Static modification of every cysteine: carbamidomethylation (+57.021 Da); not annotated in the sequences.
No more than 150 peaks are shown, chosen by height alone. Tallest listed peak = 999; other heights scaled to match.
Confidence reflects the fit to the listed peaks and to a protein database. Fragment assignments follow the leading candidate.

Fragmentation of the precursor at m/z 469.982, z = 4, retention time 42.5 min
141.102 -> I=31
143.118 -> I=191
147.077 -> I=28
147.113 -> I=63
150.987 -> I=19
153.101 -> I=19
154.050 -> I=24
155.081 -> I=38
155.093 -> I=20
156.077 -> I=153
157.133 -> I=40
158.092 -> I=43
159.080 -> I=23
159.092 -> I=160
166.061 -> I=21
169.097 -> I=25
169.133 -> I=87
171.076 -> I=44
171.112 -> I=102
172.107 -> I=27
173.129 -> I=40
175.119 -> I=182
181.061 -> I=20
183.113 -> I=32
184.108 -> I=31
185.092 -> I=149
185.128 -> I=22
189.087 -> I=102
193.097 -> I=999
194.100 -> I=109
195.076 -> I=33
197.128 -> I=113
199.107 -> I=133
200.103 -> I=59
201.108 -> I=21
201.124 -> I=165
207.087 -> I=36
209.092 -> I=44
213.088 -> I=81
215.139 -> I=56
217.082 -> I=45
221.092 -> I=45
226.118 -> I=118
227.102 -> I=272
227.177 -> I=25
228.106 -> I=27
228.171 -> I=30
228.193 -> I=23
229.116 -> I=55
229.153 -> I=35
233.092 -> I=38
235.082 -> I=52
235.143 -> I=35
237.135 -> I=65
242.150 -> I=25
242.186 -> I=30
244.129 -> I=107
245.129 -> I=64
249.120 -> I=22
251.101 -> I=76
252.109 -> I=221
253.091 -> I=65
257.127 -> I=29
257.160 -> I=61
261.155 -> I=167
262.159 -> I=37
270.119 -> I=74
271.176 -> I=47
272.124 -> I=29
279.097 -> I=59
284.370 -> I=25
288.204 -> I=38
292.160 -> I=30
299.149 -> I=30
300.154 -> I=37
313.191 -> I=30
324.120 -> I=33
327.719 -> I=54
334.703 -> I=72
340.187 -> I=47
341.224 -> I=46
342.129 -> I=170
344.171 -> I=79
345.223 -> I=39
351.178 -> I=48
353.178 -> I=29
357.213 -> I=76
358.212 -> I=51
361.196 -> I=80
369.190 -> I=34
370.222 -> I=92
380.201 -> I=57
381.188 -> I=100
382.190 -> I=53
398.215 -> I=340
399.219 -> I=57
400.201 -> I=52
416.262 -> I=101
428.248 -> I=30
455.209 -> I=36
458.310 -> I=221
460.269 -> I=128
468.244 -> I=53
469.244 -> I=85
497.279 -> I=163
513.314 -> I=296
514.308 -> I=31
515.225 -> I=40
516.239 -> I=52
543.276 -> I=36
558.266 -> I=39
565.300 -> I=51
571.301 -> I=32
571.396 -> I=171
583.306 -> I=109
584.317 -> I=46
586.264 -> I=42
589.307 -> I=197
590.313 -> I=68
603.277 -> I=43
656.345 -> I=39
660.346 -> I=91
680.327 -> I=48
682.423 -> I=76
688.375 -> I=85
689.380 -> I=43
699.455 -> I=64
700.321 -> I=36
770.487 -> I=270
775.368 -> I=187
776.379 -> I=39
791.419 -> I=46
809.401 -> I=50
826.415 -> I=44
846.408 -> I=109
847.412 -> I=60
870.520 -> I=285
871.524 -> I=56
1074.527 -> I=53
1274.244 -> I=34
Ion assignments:
* 147.113 = y1
* 261.155 = y2
* 398.215 = y3
* 497.279 = y4
* 660.346 = y5
* 775.368 = y6
* 846.408 = y7
* 1074.527 = y9
* 221.092 = b2
* 244.129 = y2-17
* 380.201 = y3-18
* 381.188 = y3-17
* 193.097 = a2
* 300.154 = int(DIA)
* 324.120 = int(DPE-18)
* 340.187 = int(PEI)
* 342.129 = int(DPE)
* 351.178 = int(VHN)
* 357.213 = int(IKD)
* 428.248 = int(KDIA)
* 455.209 = int(DPEI)
* 515.225 = int(DYVH)
* 583.306 = int(PEIKD)
* 194.100 = a2 isotope
* 262.159 = y2 isotope
* 382.190 = y3-17 isotope
* 399.219 = y3 isotope
* 847.412 = y7 isotope
Match: GYDPEIKDIADYVHNK
Match probability: 0.99
Competing matches: -
PTMs: none | Monoisotopic mass: 1875.9003 Da | Share of listed intensity explained: 31% | Cleavages seen: 9 of 15 | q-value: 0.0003 | Protein: 2-methylcitrate dehydratase, mitochondrial (MMYC01_202071, A0A175WBA4) | Protein positions: 73-88 | Species: Madurella mycetomatis

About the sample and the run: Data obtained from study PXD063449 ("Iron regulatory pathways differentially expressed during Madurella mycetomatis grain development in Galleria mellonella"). The sample was taken from Madurella mycetomatis. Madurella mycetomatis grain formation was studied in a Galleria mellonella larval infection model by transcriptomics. Digested with trypsin. Instrument = Q Exactive; fragmentation = HCD.